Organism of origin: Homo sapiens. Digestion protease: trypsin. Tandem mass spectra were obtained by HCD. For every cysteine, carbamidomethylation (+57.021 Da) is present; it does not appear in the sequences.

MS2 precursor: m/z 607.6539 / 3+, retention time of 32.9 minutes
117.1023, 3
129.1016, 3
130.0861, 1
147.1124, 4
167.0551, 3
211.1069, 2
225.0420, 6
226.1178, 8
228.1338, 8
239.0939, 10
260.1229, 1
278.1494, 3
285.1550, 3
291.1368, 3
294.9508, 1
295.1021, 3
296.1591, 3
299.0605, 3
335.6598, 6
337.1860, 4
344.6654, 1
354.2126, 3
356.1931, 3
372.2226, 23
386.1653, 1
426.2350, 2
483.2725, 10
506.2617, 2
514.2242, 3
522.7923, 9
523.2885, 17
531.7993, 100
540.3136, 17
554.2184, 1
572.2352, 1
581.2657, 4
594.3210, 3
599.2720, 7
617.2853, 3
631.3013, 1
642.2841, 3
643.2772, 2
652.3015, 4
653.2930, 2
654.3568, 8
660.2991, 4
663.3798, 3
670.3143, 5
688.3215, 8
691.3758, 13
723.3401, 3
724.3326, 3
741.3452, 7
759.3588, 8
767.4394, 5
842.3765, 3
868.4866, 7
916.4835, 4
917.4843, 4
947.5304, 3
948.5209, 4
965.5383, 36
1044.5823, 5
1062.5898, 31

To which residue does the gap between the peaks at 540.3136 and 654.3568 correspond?
Observed 114.0432, residue mass 114.0429, matched to asparagine (N).

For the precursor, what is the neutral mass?
Subtract 1.00728 from the m/z and multiply the result by 3: 1819.940 Da.

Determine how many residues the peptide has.
The peptide is 19 residues long.

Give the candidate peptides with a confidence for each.
VQGASSSAAPPTLNPAPQK (99%)

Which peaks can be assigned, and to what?
y1 = 147.1124; y3 = 372.2226; y5 = 540.3136; y6 = 654.3568; y7 = 767.4394; y8 = 868.4866; y9 = 965.5383; y9 2+ = 483.2725; y10 = 1062.5898; y10 2+ = 531.7993; b2 = 228.1338; b3 = 285.1550; b4 = 356.1931; b7 = 617.2853; b8 = 688.3215; b9 = 759.3588; y1-H2O = 129.1016; y1-NH3 = 130.0861; y3-H2O = 354.2126; y4-NH3 = 426.2350; y5-NH3 = 523.2885; y9-H2O = 947.5304; y9-NH3 = 948.5209; y10-H2O = 1044.5823; y10-H2O 2+ = 522.7923; y12-NH3 2+ = 594.3210; b2-NH3 = 211.1069; b7-H2O = 599.2720; b8-H2O = 670.3143; b9-H2O = 741.3452; internal PQ = 226.1178; internal PPT-H2O = 278.1494; internal PPT = 296.1591; internal AAPP = 337.1860

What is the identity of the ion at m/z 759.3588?
The peak at m/z 759.3588 is the ion b9, which here means the first 9 residues (VQGASSSAA), charge 1+.

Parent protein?
Fc receptor-like A (FCRLA, Q7L513), residues 260 to 278.

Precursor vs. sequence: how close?
The calculated m/z comes out at 607.6549, for an error of -1.6 ppm.